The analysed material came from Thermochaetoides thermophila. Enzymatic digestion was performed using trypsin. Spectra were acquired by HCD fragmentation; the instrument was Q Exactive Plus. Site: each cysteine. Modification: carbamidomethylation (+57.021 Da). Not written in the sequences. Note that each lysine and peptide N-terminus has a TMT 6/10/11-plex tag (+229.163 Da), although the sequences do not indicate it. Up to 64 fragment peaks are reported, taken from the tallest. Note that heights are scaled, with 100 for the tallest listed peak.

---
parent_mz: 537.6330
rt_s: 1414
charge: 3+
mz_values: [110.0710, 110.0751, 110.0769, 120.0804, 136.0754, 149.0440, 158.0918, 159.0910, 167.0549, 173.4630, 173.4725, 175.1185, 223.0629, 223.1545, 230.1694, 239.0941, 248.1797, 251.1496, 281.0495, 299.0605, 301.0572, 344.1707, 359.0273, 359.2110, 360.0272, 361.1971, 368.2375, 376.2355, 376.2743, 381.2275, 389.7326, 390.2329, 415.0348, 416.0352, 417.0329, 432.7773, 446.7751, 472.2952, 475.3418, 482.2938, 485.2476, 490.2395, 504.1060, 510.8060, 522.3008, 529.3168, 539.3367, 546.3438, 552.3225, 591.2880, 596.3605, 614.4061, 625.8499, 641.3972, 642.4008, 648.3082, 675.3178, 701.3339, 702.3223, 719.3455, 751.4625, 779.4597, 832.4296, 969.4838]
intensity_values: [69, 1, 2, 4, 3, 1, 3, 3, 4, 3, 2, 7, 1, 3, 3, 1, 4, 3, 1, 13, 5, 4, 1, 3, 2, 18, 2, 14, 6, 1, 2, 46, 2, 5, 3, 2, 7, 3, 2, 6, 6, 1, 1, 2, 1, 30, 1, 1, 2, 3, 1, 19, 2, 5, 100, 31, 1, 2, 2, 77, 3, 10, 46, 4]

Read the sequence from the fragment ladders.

Given a precursor m/z of 537.6330 and a charge of 3+, the neutral mass equals 1609.877 Da.

Start at 19.018 (water plus a proton) and follow the y series from the C-terminus:
y1 175.1185: +156.1007 = R
y2 361.1971: +186.0786 = W
y3 490.2395: +129.0424 = E
y4 591.2880: +101.0485 = T
y5 648.3082: +57.0202 = G
y6 719.3455: +71.0373 = A
y7 832.4296: +113.0841 = L/I
y8 969.4838: +137.0542 = H
Beyond the last y ion, up to the whole peptide (MH+): 641.40 = an unassigned stretch

b-ion series, N-terminus onward, starting at 1.007 (a proton):
b1 359.2110: +358.2037 = E with the terminal +229.16
b2 472.2952: +113.0842 = L/I
b3 529.3168: +57.0216 = G
b4 642.4008: +113.0840 = L/I
b5 779.4597: +137.0589 = H

The spectrum matches ELGLHLAGTEWR, whose calculated mass is 1609.878 Da. The ladders do not distinguish L from I.

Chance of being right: 99%
Explained peaks: H immonium 110.0710, y1-NH3 158.0918, W immonium 159.0910, y1 175.1185, int. LH-CO 223.1545, intact tag 230.1694, int. LH 251.1496, y2-NH3 344.1707, b1 359.2110, y2 361.1971, b5-H2O++ 381.2275, b5++ 390.2329, b6++ 446.7751, b2 472.2952, b7++ 482.2938, y8++ 485.2476, y3 490.2395, b8++ 510.8060, b3 529.3168, b9-H2O++ 552.3225, y4 591.2880, a4 614.4061, b10++ 625.8499, b4 642.4008, y5 648.3082, y6-H2O 701.3339, y6-NH3 702.3223, y6 719.3455, a5 751.4625, b5 779.4597, y7 832.4296, y8 969.4838